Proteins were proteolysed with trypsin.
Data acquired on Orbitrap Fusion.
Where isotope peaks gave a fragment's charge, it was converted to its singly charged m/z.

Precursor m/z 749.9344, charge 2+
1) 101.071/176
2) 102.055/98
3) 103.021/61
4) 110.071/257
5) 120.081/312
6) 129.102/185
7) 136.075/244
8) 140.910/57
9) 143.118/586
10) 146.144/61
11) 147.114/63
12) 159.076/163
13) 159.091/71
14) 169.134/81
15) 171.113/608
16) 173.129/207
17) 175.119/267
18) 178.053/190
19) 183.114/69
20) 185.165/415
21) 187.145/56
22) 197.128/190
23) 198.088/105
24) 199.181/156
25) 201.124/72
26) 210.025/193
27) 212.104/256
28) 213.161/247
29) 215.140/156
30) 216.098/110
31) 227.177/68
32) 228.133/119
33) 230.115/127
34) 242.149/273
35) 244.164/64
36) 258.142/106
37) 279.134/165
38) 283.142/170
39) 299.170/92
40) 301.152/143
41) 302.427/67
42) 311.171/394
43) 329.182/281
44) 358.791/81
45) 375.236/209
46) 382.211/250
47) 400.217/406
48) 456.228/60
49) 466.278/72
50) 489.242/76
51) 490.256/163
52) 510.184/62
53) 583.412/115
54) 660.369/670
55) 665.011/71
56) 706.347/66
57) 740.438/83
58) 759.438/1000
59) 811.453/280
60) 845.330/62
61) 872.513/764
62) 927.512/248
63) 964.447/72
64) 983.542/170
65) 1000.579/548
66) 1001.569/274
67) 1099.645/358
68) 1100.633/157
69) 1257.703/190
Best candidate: AVASAVQIVGLDTVR
Conf.: almost certain
Molecular formula: C65H115N19O21; Calculated monoisotopic mass: 1497.8515 Da; Error: +1.8 ppm; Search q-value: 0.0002; Observed mass: 1497.854 Da; Order taken from the database: A1-V2, G10-L11, T13-V14
Labelled peaks: imm(Q) (101.071), a2 (143.118), AS internal (159.076), b2 (171.113), TV-CO internal (173.129), y1 (175.119), TV-H2O internal (183.114), IV-CO internal (185.165), TV internal (201.124), ASA-H2O internal (212.104), IV internal (213.161), VQ internal (228.133), ASA internal (230.115), b3 (242.149), VAS internal (258.142), AVQ internal (299.170), b4-H2O (311.171), b4 (329.182), y3 (375.236), b5-H2O (382.211), b5 (400.217), y4 (490.256), y6 (660.369), b8 (740.438), y7 (759.438), y8 (872.513), y9-NH3 (983.542), y9 (1000.579), y10 (1099.645), y12 (1257.703)